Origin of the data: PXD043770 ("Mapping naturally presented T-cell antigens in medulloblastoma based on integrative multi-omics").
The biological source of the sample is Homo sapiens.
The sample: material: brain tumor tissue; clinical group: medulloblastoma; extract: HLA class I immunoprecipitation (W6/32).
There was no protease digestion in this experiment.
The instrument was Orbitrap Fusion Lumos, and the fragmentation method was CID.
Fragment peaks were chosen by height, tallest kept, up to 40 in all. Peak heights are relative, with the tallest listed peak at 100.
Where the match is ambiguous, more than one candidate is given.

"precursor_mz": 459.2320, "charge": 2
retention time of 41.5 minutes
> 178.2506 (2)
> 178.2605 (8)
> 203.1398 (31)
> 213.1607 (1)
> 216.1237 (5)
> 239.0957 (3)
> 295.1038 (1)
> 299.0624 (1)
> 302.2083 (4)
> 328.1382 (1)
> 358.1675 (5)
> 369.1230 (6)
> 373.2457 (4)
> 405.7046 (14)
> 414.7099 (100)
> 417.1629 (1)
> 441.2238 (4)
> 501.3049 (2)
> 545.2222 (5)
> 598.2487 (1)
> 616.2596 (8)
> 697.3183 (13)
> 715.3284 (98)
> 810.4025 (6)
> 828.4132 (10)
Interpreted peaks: 203.1398 y_2; 302.2083 y_3; 373.2457 y_4; 501.3049 y_5; 417.1629 b_4; 545.2222 b_5; 616.2596 b_6; 715.3284 b_7; 828.4132 b_8; 598.2487 b_6-H2O; 697.3183 b_7-H2O; 810.4025 b_8-H2O; 213.1607 int. VL
Top hit: ESAEQAVLA
Estimated confidence: very high
Close rivals: none
Calculated mass: 916.4502 Da; Precursor error: -0.8 ppm; Share of listed intensity explained: 55%; Bonds covered: 5 of 8; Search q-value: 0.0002; Protein match: Drebrin (DBN1, Q16643); Position in protein: 425-433; Organism: Homo sapiens; Measured neutral mass: 916.449 Da; Order not shown by the fragments: E1-E4